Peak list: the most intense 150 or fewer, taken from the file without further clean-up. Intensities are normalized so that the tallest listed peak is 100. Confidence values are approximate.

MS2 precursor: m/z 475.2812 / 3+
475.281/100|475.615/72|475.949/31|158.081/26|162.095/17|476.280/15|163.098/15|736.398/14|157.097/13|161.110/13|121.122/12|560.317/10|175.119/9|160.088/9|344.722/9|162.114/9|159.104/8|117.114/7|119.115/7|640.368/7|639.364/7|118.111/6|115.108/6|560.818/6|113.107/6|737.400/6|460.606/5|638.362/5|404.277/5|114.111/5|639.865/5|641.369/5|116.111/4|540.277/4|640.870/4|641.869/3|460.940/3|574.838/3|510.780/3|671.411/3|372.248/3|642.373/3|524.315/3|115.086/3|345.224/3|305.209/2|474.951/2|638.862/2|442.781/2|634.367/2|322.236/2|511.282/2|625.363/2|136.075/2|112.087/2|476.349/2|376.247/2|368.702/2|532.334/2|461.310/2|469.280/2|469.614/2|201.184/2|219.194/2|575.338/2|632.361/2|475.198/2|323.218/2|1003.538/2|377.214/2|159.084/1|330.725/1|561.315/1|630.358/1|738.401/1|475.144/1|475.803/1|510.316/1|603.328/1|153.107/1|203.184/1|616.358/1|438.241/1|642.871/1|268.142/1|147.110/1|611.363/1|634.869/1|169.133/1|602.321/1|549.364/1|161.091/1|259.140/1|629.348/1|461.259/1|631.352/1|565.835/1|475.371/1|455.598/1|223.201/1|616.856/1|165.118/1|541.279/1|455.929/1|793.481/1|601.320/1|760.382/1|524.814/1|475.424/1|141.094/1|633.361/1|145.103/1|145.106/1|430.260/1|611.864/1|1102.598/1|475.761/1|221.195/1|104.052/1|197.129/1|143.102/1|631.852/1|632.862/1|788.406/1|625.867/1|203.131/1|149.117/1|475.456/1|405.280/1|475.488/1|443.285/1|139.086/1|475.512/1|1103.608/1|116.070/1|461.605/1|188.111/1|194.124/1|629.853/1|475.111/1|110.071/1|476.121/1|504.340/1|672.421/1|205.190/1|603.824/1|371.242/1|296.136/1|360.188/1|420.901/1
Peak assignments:
y1	175.119
y3	377.214
y4	540.277
y6	736.398
y6++	368.702
y9++	510.780
b1	404.277
b3	532.334
b4++	344.722
b6++	442.781
b7++	524.315
b8++	574.838
b9++	625.363
y2-NH3	259.140
y3-NH3	360.188
y7-NH3++	438.241
y9-NH3	1003.538
b4-NH3	671.411
b8-H2O++	565.835
b9-H2O++	616.358
a3	504.340
precursor-H2O+++	469.280
precursor+++	475.281
immonium R-NH3	112.087
immonium Y	136.075
whole tag	305.209
reporter ion	113.107
reporter ion	114.111
reporter ion	115.108
reporter ion	116.111
reporter ion	117.114
reporter ion	118.111
reporter ion	119.115
reporter ion	121.122
b4++ M+1	345.224
b1 M+1	405.280
b6++ M+1	443.285
precursor-H2O+++ M+1	469.614
y9++ M+1	511.282
b7++ M+1	524.814
y4 M+1	541.279
b8++ M+1	575.338
b9-H2O++ M+1	616.856
b9++ M+1	625.867
y6 M+1	737.400
y6 M+2	738.401
Rank 1: [iTRAQ8plex]-VGARPVYTTR (prob. 0.99)
Calculated monoisotopic mass: 1422.8250 Da; Explained intensity: 39%; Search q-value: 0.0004; From protein: Uncharacterized protein (PHATRDRAFT_47134, B7G2L2); Residues: 540-549; Precursor neutral mass: 1422.822 Da

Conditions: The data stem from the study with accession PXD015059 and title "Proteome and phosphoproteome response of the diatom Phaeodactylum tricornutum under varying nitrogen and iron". The sample was sourced from Phaeodactylum tricornutum. Sample details: material: cells. The protease used was trypsin. Measured on LTQ Orbitrap Velos.